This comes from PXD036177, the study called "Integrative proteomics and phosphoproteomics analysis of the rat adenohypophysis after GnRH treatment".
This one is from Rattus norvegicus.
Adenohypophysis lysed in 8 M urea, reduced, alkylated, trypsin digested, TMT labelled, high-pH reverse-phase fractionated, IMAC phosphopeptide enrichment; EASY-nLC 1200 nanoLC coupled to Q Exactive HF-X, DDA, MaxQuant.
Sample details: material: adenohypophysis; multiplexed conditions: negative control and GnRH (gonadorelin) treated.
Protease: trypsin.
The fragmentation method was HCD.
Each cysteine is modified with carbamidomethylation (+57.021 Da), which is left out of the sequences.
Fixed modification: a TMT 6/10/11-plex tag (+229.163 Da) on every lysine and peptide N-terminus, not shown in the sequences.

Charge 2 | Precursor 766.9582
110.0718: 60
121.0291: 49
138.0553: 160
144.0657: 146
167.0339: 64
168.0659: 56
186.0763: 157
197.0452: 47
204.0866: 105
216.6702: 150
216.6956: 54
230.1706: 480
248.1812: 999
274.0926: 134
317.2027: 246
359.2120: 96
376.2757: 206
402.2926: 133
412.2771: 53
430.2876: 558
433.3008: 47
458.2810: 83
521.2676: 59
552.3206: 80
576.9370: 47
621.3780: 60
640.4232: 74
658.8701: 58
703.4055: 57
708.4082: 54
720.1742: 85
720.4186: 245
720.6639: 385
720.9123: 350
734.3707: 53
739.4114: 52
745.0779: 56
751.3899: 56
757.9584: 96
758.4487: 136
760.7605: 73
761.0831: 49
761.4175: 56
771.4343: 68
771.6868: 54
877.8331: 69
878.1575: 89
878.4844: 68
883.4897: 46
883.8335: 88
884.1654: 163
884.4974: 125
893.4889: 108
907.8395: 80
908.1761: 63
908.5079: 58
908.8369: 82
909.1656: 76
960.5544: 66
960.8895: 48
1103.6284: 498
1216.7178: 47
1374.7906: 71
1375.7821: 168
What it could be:
1) SLPLQGSGSTK (confidence 99%)
Modifications: only the fixed ones
Elemental formula: C61[13C]8H119N15[15N]2O21
Calculated monoisotopic mass: 1531.8976 Da
Error: +2.8 ppm
Matched intensity: 34%
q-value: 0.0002
Protein: A-kinase anchoring protein 9 (Akap9, A0A0G2K548)
Protein positions: 2458-2468
Protein's organism: Rattus norvegicus
Residues whose order the peaks leave open: P3-L4, Q5-G6, G8-T10
Ions assigned: 376.2757 [y1]; 621.3780 [y4]; 708.4082 [y5]; 893.4889 [y7]; 1103.6284 [y9]; 552.3206 [y9 2+]; 1216.7178 [y10]; 317.2027 [b1]; 430.2876 [b2]; 640.4232 [b4]; 412.2771 [b2-H2O]; 402.2926 [a2]; 757.9584 [precursor-H2O 2+]; 758.4487 [precursor-NH3 2+]; 230.1706 [cleaved tag]